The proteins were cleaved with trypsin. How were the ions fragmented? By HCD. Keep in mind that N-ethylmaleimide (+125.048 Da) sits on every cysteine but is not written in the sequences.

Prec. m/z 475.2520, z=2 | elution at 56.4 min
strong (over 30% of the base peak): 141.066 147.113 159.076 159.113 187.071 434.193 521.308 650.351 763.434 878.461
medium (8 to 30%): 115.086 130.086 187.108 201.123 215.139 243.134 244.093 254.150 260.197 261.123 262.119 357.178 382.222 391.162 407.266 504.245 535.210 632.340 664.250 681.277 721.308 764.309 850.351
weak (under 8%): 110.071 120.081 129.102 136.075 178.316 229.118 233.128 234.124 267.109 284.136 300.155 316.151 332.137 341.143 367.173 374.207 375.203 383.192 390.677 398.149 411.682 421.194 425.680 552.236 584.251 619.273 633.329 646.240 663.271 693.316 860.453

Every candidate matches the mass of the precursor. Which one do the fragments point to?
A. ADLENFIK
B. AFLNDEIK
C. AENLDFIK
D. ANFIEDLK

A. Matched b and y fragment ions: 10 for A, 3 for B, 4 for C and 3 for D.

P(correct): 0.99
Ion assignments: y1 (147.113), y2 (260.197), y3 (407.266), y4 (521.308), y5 (650.351), y6 (763.434), y6(2+) (382.222), y7 (878.461), b2 (187.071), b3 (300.155), y1-18 (129.102), y1-17 (130.086), y5-18 (632.340), y5-17 (633.329), y7-18 (860.453), a2 (159.076), int. DL-28 (201.123), int. LE-28 (215.139), int. DL (229.118), int. NF-28 (234.124), int. LE (243.134), int. EN (244.093), int. NF (262.119), int. LEN (357.178), int. NFI (375.203), int. ENF (391.162), int. LENF (504.245), imm(F) (120.081)